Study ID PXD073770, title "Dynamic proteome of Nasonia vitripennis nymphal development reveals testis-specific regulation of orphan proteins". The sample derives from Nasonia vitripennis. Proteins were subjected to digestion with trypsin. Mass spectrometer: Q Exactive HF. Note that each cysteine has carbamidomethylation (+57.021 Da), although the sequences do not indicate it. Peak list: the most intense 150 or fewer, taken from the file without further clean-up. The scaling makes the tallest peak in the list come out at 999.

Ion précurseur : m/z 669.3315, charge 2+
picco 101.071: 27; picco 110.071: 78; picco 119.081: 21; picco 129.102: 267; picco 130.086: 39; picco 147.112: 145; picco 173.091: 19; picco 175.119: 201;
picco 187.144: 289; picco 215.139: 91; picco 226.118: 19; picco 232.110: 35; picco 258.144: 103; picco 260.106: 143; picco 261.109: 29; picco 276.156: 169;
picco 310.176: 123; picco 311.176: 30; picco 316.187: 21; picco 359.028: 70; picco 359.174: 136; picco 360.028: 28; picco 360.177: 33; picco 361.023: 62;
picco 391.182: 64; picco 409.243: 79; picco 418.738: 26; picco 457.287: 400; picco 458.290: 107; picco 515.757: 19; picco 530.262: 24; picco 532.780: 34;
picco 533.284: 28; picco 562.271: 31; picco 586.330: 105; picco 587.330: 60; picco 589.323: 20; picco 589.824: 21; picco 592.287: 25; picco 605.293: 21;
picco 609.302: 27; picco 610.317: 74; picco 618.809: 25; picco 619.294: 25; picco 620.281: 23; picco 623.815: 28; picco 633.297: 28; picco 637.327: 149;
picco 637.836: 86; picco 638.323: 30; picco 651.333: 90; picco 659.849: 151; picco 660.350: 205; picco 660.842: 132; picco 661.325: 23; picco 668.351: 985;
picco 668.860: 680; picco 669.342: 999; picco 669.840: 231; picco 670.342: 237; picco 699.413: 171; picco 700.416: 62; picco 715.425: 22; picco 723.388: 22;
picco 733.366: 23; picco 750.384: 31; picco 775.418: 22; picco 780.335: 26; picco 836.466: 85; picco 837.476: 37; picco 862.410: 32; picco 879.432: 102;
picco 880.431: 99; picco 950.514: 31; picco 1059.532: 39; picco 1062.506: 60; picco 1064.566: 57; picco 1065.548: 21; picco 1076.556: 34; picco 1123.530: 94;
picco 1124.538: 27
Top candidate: TLTNKM[Oxidation]EIDEK (very high)
Error: -4.5 ppm
Bond coverage: 8 of 10
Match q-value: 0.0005
Protein: 26S proteasome regulatory subunit 8 (100114873, A0A7M7G9G9)
Position in protein: 2-12
Species: Nasonia vitripennis
Neutral mass: 1336.648 Da
Residues whose order the peaks leave open: N4-K5, E7-I8
Identified fragments:
147.11,y1
276.16,y2
391.18,y3
633.30,y5
780.34,y6
1123.53,y9
562.27,y9²⁺
618.81,y10²⁺
215.14,b2
316.19,b3
1062.51,b9
129.10,y1-H2O
130.09,y1-NH3
258.14,y2-H2O
1059.53,y9-CH4SO
187.14,a2
1124.54,y9 M+1